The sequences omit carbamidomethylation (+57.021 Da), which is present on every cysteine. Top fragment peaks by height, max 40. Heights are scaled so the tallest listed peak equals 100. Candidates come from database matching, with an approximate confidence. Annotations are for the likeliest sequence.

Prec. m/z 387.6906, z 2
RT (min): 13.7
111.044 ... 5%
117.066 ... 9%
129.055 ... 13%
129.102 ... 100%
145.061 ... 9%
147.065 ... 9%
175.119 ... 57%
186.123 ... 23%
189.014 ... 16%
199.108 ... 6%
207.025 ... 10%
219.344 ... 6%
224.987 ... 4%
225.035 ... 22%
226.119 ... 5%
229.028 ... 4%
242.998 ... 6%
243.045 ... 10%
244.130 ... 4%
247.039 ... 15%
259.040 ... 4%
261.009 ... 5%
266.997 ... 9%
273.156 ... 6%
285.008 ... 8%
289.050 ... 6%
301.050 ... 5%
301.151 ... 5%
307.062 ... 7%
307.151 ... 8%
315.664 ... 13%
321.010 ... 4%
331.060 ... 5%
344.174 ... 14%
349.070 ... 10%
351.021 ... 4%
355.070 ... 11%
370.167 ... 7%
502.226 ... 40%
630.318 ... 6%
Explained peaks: [(175.119, "y1"), (502.226, "y4"), (344.174, "y6²⁺"), (315.664, "y5²⁺"), (145.061, "b2"), (117.066, "a2"), (307.151, "y5-NH3²⁺"), (273.156, "b3"), (630.318, "y5"), (301.151, "internal GKD")]
Peptide call: SGKDPDR
Confidence: probable
PTMs: none; Elemental formula: C30H51N11O13; Theoretical neutral mass: 773.3668 Da; Mass error: -0.2 ppm; Explained intensity: 33%; Bond coverage: 4 of 6; Source protein: Serum amyloid A-4 protein (SAA4, P35542); Location: 114-120; Protein's organism: Homo sapiens; Neutral mass: 773.367 Da; Residues the ladder does not order: D4-D6

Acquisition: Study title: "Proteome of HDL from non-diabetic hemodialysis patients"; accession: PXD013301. Organism(s): Homo sapiens. The sample: material: HDL from plasma; clinical group: healthy control (potential kidney donor). The protease here was trypsin. Acquired on Q Exactive.